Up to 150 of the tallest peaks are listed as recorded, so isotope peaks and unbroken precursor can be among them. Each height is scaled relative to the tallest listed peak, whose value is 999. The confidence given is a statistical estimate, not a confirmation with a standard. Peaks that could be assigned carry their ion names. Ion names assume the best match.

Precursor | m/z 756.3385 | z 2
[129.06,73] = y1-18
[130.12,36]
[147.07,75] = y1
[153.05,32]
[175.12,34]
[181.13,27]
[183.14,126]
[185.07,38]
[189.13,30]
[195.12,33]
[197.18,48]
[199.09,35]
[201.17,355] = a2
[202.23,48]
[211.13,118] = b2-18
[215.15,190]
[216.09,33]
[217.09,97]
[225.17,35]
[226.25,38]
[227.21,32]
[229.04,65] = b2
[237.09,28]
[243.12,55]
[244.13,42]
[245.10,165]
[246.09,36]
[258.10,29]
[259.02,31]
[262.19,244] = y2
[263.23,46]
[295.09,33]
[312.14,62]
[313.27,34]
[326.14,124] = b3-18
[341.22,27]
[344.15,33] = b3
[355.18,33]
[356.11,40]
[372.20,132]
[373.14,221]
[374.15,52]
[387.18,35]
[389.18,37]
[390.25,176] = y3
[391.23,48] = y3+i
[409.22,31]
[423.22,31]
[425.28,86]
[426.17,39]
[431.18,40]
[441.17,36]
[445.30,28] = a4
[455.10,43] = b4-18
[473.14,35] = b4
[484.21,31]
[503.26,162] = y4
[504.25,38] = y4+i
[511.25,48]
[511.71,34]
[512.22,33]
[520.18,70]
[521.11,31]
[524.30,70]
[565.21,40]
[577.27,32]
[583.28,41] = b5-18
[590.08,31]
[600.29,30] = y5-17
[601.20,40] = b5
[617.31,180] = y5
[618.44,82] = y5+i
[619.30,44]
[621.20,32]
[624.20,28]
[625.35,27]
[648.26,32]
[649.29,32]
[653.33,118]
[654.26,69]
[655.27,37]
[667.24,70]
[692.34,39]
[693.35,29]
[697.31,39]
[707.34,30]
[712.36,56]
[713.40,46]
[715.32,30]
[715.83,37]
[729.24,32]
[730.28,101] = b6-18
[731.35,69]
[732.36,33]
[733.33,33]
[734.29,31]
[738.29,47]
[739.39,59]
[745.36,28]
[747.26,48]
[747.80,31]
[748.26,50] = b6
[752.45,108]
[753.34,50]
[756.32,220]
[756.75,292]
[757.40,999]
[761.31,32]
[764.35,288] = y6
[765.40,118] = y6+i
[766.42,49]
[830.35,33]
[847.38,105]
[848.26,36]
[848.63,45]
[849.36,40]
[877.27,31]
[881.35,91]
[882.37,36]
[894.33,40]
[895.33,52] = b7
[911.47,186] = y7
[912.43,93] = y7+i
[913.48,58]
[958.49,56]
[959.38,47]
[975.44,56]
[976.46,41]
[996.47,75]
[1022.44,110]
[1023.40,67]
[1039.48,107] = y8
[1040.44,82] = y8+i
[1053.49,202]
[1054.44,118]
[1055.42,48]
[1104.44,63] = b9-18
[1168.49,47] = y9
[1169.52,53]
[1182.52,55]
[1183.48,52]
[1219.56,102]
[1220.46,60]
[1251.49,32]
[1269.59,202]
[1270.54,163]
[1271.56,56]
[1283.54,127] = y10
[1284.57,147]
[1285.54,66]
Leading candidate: EVDEQM[Oxidation]FNIQDK
Match confidence: near certain, 99%
Next best: n/a
Mods: oxidation on M6
Formula: C63H98N16O25S
Theoretical neutral mass: 1510.6610 Da
Error: +1.0 ppm
Share of listed intensity explained: 29%
Observed mass: 1510.662 Da

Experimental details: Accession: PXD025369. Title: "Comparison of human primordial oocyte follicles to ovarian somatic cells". The material is from Homo sapiens. Recorded for this sample: clinical group: ovarian surgery patients. Cleaved with trypsin. Acquired on Orbitrap Eclipse with HCD. MS2 resolution: low (0.5 m/z tolerance).